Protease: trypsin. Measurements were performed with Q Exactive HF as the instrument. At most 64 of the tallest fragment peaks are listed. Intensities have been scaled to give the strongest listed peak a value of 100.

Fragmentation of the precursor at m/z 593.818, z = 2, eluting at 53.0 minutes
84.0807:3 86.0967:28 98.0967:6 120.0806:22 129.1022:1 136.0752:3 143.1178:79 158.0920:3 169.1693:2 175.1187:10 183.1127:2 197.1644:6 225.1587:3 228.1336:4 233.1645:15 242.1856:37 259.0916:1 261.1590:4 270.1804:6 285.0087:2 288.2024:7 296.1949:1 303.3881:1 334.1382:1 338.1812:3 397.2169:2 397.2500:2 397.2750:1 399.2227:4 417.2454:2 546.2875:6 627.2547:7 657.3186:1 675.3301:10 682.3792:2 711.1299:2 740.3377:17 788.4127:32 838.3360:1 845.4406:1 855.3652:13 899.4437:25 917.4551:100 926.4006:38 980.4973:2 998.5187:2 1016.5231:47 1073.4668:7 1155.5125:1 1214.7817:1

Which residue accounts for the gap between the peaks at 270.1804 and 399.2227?
Difference 129.0423, in line with glutamate (E) (residue mass 129.0426).

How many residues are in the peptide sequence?
The peptide has 9 residues.

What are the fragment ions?
917.46 → y7
143.12 → a1
1016.52 → y8
242.19 → a2
788.41 → y6
86.10 → immonium L/I
175.12 → y1
675.33 → y5
288.20 → y2
270.18 → b2
546.29 → y4
399.22 → b3
158.09 → y1-NH3
417.25 → y3
998.52 → y8-H2O
657.32 → y5-H2O
259.09 → EE internal

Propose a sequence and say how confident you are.
(cam)-IVELEEELR
Probability correct: 0.85

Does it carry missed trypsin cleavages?
None were missed.